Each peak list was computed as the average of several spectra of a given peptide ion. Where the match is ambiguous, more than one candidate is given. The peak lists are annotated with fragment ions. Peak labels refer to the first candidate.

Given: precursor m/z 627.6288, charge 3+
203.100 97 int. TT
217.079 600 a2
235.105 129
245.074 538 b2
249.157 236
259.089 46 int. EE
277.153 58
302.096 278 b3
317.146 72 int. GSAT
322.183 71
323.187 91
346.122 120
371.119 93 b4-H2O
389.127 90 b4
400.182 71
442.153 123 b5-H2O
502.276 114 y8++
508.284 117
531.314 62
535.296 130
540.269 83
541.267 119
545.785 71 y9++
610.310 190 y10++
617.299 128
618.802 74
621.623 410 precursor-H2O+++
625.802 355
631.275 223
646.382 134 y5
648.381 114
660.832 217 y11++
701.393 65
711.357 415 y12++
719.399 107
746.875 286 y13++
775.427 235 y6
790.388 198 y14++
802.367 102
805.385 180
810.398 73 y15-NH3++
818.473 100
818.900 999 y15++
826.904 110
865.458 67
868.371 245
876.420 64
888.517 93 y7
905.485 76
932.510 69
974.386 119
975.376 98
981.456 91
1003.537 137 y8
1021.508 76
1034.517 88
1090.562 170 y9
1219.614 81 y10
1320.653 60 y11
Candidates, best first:
- DEGSATTESDIEETLKR - 0.99
Molecular formula: C75H125N21O35
Cleavages seen: 11 of 16
From protein: Phosphoenolpyruvate carboxylase 1 (PEP1, P04711)
Protein positions: 133-149

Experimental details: The sample originates from Zea mays. Fragment ions were generated by CID.